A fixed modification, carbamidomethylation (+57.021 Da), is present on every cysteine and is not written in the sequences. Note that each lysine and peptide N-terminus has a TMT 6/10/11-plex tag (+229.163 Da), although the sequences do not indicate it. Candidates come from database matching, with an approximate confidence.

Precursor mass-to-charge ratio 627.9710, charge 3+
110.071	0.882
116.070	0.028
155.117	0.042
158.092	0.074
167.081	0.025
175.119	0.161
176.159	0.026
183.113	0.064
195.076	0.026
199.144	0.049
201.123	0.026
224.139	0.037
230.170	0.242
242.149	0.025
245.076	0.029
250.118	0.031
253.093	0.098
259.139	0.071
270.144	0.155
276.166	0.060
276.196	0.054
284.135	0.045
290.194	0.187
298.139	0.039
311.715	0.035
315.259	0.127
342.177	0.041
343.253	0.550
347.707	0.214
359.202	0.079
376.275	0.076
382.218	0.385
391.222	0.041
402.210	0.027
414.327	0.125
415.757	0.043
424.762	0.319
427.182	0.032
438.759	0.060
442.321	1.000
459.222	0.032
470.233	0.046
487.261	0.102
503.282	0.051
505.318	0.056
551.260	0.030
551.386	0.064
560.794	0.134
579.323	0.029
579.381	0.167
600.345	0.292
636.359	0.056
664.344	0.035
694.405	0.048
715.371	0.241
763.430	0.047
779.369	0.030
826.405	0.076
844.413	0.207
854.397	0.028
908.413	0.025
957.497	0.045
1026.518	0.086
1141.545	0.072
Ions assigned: 175.119 [y1 +R], 276.166 [y2 +T], 551.260 [y4 +QM(+15.99)], 664.344 [y5 +L], 779.369 [y6 +D], 908.413 [y7 +E], 343.253 [b1 +L], 442.321 [b2 +V], 579.381 [b3 +H], 290.194 [b3++], 694.405 [b4 +D], 347.707 [b4++], 854.397 [b12++], 158.092 [y1-NH3], 259.139 [y2-NH3], 359.202 [y3-CH4SO], 487.261 [y4-CH4SO], 600.345 [y5-CH4SO], 715.371 [y6-CH4SO], 844.413 [y7-CH4SO], 957.497 [y8-CH4SO], 763.430 [b5-H3PO4], 382.218 [b5-H3PO4++], 438.759 [b6-H3PO4++], 503.282 [b7-H3PO4++], 560.794 [b8-H3PO4++], 315.259 [a1], 414.327 [a2], 551.386 [a3], 242.149 [internal LQ], 245.076 [internal ED], 253.093 [internal HD], 110.071 [imm H], 230.170 [cleaved tag]
Proposed peptides:
1. LVHDS(+79.97)LEDLQM(+15.99)TR | secure
Molecular formula: C73[13C]4H130N20[15N]O29PS | Calculated monoisotopic mass: 1880.8906 Da | Precursor error: +0.3 ppm | Bonds covered: 10 of 12 | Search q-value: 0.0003 | Neutral mass: 1880.891 Da | Order not fixed by the main ion series: S5-L6, Q10-M11

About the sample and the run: organism=Homo sapiens. Experimental condition: strain: KKU-100; material: biliary tract cancer cells; extract: IMAC phosphopeptide enrichment. The proteins were cleaved with trypsin. Tandem mass spectra were obtained on Q Exactive.